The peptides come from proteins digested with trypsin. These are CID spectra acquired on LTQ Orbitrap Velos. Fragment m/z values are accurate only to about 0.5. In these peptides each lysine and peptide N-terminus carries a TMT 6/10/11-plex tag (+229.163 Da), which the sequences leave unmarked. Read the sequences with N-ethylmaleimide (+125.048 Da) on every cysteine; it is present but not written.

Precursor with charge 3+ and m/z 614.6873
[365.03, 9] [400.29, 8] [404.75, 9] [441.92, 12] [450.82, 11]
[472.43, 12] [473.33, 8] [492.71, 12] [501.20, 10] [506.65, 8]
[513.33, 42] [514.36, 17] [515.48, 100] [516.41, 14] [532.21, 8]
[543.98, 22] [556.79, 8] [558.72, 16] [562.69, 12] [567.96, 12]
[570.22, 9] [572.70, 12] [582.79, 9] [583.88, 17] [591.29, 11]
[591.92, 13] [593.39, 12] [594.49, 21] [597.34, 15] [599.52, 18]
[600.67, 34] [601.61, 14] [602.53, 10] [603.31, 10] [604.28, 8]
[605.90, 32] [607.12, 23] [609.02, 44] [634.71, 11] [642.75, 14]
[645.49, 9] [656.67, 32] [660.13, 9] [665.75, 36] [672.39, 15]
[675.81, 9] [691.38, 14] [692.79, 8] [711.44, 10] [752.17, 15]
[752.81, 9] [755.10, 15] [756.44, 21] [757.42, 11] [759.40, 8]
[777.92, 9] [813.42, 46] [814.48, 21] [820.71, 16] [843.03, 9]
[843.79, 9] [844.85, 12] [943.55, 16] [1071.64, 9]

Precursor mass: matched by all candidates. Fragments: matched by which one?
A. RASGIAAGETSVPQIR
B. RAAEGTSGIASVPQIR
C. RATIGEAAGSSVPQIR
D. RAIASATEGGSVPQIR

The answer is RAIASATEGGSVPQIR, option D. Count the b and y ions that match: 7 for A, 7 for B, 8 for C and 13 for D.

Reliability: confident, 99%
Interpreted peaks: 515.48 is b8++, 813.42 is y8, 609.02 is p-H2O+++, 513.33 is y4, 665.75 is b12++, 543.98 is b9++, 756.44 is y7, 814.48 is y8 isotope, 514.36 is y4 isotope, 450.82 is b7++, 757.42 is y7 isotope, 711.44 is b5-NH3, 777.92 is b14++, 365.03 is b5++, 400.29 is b6++